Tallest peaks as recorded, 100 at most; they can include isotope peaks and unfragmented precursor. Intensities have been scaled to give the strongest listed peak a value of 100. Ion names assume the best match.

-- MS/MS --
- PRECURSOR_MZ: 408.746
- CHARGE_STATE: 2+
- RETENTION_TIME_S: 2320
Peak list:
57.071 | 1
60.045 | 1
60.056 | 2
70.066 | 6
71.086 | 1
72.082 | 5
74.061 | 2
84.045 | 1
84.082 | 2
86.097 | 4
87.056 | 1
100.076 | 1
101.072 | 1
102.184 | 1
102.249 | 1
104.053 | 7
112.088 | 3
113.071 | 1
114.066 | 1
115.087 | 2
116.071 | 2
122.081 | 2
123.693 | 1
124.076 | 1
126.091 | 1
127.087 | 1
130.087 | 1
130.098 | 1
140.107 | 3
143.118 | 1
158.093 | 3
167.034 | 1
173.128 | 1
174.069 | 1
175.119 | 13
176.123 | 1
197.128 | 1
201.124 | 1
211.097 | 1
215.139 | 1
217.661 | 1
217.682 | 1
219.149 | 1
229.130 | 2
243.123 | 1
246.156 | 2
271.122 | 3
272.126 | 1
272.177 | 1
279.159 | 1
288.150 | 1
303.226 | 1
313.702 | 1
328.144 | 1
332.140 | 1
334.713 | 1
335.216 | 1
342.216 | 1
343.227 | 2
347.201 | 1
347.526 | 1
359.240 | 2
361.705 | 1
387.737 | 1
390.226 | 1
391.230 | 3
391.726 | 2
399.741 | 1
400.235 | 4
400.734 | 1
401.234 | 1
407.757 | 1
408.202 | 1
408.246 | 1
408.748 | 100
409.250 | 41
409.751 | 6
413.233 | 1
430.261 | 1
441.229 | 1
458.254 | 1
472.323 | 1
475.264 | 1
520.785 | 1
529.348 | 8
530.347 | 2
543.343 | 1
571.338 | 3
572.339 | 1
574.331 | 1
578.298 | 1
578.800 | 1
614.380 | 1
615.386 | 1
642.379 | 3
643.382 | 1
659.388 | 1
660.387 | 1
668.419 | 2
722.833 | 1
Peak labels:
- y1 +R, 175.119
- y2 +A, 246.156
- y3 +L, 359.240
- y4 +L, 472.323
- y5 +G, 529.348
- y6^2 +R, 343.227
- b2 +MR, 288.150
- b4 +GL, 458.254
- b5 +L, 571.338
- b6 +A, 642.379
- y1-NH3, 158.093
- y2-NH3, 229.130
- y3-NH3, 342.216
- y6-NH3, 668.419
- y6-NH3^2, 334.713
- b2-NH3, 271.122
- b3-NH3, 328.144
- b4-NH3, 441.229
- a4, 430.261
- a5, 543.343
- a6, 614.380
- precursor-H2O^2, 399.741
- precursor-NH3^2, 400.235
- precursor^2, 408.748
- L/I immonium, 86.097
- M immonium, 104.053
- R-NH3 immonium, 112.088
- y1 iso1, 176.123
- b2-NH3 iso1, 272.126
- y6-NH3^2 iso1, 335.216
- precursor-NH3^2 iso1, 400.734
- precursor-NH3^2 iso2, 401.234
- precursor^2 iso1, 409.250
- precursor^2 iso2, 409.751
- y5 iso1, 530.347
- b5 iso1, 572.339
- a6 iso1, 615.386
- b6 iso1, 643.382
Hits: {"MRGLLAR": 0.99}
Calculated mass: 815.4800 Da
Taxon: Homo sapiens
Precursor neutral mass: 815.477 Da
Residues whose order the peaks leave open: none

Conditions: The origin of the sample is Homo sapiens. Total extracts run on SDS-PAGE; histone and SNAP-H3.3 bands excised, propionylated, trypsin digested, C8 StageTip cleaned; C18 nanoLC 50-min gradient, Q Exactive HF DDA top10. Sample conditions: strain: U2OS; material: cells (histone gel bands from total extract). Proteolysis was carried out with trypsin. Run on Q Exactive HF, fragmented with HCD.